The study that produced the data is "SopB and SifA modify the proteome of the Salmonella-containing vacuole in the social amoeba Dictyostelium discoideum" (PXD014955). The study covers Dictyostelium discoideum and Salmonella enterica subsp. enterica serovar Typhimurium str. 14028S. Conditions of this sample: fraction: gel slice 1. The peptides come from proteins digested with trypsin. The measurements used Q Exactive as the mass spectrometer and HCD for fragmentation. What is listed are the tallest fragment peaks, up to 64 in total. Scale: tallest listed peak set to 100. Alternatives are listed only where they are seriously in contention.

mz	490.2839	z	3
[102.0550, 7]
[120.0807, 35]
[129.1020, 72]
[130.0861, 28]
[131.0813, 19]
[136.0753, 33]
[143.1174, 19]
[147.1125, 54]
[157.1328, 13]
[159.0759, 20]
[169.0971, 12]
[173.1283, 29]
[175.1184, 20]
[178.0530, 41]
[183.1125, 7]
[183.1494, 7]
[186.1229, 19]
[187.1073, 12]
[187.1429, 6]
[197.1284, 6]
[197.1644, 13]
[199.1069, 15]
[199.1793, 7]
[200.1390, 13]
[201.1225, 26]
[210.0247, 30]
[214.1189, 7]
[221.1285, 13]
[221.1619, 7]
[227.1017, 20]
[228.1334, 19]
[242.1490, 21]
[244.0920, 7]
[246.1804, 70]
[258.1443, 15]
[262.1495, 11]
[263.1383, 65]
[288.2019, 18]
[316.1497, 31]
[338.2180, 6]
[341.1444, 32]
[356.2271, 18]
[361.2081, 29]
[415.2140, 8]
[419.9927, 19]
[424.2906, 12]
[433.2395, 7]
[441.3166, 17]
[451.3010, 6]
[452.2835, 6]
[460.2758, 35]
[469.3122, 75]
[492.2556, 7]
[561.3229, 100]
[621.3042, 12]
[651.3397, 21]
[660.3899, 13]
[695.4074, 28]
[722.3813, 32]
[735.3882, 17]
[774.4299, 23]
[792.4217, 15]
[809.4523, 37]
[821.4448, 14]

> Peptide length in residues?
Number of residues: 13.

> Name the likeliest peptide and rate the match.
KVQIPENVTVDVK
Match confidence: secure, 99%

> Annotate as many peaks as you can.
{"imm(E)": 102.0550, "y1-18": 129.1020, "y1-17": 130.0861, "y1": 147.1125, "y2": 246.1804, "int. TVD": 316.1497, "b3-18": 338.2180, "int. PEN": 341.1444, "b3": 356.2271, "y3": 361.2081, "a4": 441.3166, "b4-18": 451.3010, "b4-17": 452.2835, "y4": 460.2758, "b4": 469.3122, "y9-17(2+)": 492.2556, "y5": 561.3229, "y6": 660.3899, "b6": 695.4074, "y7": 774.4299, "b7-17": 792.4217, "b7": 809.4523}

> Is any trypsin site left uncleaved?
After K1; 1 in total.

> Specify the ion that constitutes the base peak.
The peak at m/z 561.3229 is the ion y5, which here means the last 5 residues (TVDVK), charge 1+.

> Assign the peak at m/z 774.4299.
The peak at m/z 774.4299 is y7: the last 7 residues (NVTVDVK), charge 1+.

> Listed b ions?
b3, b4, b6 and b7.